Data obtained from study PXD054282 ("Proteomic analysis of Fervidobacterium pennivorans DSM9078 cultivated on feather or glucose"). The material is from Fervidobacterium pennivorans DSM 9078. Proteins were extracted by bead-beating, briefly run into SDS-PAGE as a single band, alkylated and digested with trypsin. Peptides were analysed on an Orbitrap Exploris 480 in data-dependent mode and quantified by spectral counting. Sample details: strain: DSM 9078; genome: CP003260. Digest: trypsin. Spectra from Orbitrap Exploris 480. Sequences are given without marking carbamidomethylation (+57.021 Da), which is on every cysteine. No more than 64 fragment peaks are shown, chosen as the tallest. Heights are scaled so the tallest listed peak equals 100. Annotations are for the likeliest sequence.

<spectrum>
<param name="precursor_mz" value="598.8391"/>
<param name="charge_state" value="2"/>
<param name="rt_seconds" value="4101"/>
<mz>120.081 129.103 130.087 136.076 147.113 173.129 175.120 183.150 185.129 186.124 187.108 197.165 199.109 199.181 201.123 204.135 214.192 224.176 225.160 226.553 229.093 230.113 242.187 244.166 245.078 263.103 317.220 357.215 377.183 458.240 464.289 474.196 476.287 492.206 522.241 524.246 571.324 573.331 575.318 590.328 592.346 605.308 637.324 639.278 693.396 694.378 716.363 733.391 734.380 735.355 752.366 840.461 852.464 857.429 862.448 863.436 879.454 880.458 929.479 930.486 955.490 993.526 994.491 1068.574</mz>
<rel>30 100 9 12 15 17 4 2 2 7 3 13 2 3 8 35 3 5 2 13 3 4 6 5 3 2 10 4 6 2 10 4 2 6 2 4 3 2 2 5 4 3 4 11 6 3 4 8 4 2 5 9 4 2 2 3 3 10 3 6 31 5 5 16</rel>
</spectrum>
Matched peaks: y1 +K 147.113; y2 +G 204.135; y3 +I 317.220; y4 +F 464.289; y5 +Q 592.346; y6 +T 693.396; y7 +F 840.461; y8 +D 955.490; y9 +I 1068.574; b2 +KI 242.187; b3 +D 357.215; b6 +FTQ 733.391; b7 +F 880.458; y1-H2O 129.103; y1-NH3 130.087; y2-H2O 186.124; y2-NH3 187.108; y5-NH3 575.318; b2-H2O 224.176; b2-NH3 225.160; b6-NH3 716.363; b7-H2O 862.448; b7-NH3 863.436; a2 214.192; a7 852.464; parent-NH3++ 590.328; TQ internal 230.113; DF internal 263.103; FTQ internal 377.183; Imm-F 120.081
Proposed sequence: KIDFTQFIGK
Est. probability: 99%
Modified residues: none; Formula: C57H89N13O15; Theoretical neutral mass: 1195.6601 Da; Matched intensity: 68%; Bonds covered: 9 of 9; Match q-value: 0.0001; Protein's organism: Fervidobacterium pennivorans